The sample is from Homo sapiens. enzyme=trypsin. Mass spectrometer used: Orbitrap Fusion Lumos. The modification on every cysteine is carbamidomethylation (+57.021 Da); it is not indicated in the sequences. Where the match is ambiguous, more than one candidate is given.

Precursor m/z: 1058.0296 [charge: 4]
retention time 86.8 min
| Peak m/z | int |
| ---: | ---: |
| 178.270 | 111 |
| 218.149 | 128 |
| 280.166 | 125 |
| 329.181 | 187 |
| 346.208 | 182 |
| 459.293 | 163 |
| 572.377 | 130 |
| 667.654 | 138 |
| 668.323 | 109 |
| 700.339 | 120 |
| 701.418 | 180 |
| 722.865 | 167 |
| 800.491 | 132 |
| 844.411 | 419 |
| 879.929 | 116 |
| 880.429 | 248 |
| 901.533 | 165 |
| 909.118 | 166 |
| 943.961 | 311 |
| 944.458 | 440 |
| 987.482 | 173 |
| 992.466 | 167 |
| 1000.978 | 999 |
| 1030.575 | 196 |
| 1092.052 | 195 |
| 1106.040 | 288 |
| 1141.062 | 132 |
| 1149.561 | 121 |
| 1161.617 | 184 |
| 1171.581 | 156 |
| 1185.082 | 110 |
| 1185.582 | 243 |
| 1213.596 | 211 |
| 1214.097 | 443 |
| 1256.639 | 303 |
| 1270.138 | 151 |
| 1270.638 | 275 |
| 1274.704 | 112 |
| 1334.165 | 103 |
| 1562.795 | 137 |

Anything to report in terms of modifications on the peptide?
No.

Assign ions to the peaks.
1000.978 → b17^2+
1214.097 → b22^2+ isotope
944.458 → b16^2+ isotope
844.411 → b14^2+
943.961 → b16^2+
1106.040 → b19^2+
1270.638 → b23^2+ isotope
1185.582 → b21^2+ isotope
1213.596 → b22^2+
1030.575 → y9
329.181 → y3-NH3
1161.617 → y10
346.208 → y3
701.418 → y6
722.865 → b12^2+
992.466 → b17-NH3^2+
901.533 → y8
459.293 → y4
1270.138 → b23^2+
667.654 → b17^3+
1562.795 → y14
1141.062 → b20-NH3^2+
800.491 → y7
572.377 → y5
218.149 → y2
1149.561 → b20^2+
879.929 → b15^2+
1274.704 → y11
1185.082 → b21^2+
1334.165 → b24^2+

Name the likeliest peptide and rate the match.
1. RLTELETAVRCDQDAQNPLSAGLQGACLMETVELLQAK (confidence 99%)